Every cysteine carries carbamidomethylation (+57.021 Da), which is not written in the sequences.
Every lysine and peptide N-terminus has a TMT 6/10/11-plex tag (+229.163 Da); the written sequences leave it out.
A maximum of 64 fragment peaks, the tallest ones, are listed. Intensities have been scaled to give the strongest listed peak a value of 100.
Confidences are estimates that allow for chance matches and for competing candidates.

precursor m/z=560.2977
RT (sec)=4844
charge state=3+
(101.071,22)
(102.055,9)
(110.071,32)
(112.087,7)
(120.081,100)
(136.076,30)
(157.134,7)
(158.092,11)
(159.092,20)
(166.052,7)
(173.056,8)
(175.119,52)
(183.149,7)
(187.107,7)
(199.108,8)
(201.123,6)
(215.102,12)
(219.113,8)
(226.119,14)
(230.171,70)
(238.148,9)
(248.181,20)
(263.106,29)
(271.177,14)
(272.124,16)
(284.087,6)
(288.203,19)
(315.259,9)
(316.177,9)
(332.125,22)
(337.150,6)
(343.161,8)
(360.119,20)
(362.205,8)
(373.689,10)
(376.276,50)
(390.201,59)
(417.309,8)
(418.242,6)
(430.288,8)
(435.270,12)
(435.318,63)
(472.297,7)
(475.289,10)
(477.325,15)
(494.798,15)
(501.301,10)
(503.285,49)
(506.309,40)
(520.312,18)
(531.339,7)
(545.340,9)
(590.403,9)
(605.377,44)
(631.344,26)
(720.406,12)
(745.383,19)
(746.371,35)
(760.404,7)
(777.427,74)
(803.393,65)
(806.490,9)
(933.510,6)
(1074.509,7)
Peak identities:
- 175.119: y1
- 288.203: y2
- 435.270: y3
- 506.309: y4
- 605.377: y5
- 720.406: y6
- 777.427: y7
- 933.510: y9
- 390.201: b1
- 503.285: b2
- 631.344: b3
- 746.371: b4
- 803.393: b5
- 1074.509: b8
- 158.092: y1-NH3
- 271.177: y2-NH3
- 418.242: y3-NH3
- 760.404: y7-NH3
- 362.205: a1
- 475.289: a2
- 173.056: int. DG
- 187.107: int. DV-CO
- 215.102: int. DV
- 219.113: int. AF
- 272.124: int. DGV
- 343.161: int. GDVA
- 101.071: imm Q
- 112.087: imm R-NH3
- 120.081: imm F
- 230.171: tag ion
Interpretation: CLQDGVGDVAFLR (very high)
Mods: only the fixed ones
Formula: C70[13C]4H120N19[15N]O22S
Precursor error: +0.1 ppm
Explained intensity: 61%
Observed mass: 1677.871 Da
Residues the ladder does not order: none

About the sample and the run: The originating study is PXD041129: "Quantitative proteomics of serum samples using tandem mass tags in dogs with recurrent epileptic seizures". The biological source of the sample is Canis lupus. Experimental condition: material: serum. Proteins were proteolysed with trypsin. Instrument | Q Exactive.